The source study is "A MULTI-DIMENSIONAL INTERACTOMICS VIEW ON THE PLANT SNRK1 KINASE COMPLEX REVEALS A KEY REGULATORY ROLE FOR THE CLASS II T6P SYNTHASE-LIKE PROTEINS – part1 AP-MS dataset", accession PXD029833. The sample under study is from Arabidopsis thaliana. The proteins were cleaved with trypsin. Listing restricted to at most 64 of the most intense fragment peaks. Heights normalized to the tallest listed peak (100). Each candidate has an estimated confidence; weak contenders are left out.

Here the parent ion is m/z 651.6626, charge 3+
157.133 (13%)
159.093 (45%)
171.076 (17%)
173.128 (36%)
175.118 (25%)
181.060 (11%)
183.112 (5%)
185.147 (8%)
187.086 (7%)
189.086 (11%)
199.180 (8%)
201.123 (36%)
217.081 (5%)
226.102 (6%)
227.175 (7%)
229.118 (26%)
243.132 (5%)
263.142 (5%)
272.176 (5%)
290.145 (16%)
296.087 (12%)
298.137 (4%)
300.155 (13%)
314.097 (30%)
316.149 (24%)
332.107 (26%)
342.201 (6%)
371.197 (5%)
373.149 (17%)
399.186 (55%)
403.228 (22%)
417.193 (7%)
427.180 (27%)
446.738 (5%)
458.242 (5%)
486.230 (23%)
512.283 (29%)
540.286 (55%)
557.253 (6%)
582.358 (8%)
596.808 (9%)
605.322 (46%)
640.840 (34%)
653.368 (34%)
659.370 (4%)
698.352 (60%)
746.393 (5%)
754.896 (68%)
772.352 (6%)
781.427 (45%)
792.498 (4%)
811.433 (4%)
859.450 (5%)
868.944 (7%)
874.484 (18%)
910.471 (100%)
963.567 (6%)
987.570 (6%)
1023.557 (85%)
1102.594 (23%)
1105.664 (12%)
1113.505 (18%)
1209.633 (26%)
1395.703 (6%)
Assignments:
  175.118 y1
  290.145 y2
  403.228 y3
  540.286 y4
  653.368 y5
  781.427 y6
  910.471 y7
  1023.557 y8
  512.283 y8++
  1209.633 y9
  605.322 y9++
  640.840 y10++
  1395.703 y11
  698.352 y11++
  754.896 y12++
  811.433 y13++
  868.944 y14++
  217.081 b2
  332.107 b3
  446.738 y7-H2O++
  596.808 y9-NH3++
  314.097 b3-H2O
  427.180 b4-H2O
  189.086 a2
  199.180 int IL-CO
  201.123 int DI-CO
  227.175 int IL
  229.118 int DI
  243.132 int LE
  298.137 int SDI-H2O
  300.155 int LDA
  316.149 int SDI
  342.201 int DIL
  373.149 int DAW
  486.230 int LDAW
  159.093 Imm-W
First choice: ESDILDAWLEQLHLDR
Estimated confidence: secure, 99%
Modifications: none | Elemental formula: C86H133N23O29 | Precursor mass error: +1.0 ppm | Intensity explained: 76% | Cleavages seen: 14 of 15 | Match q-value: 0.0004 | Precursor neutral mass: 1951.966 Da | Residues the ladder does not order: E1-S2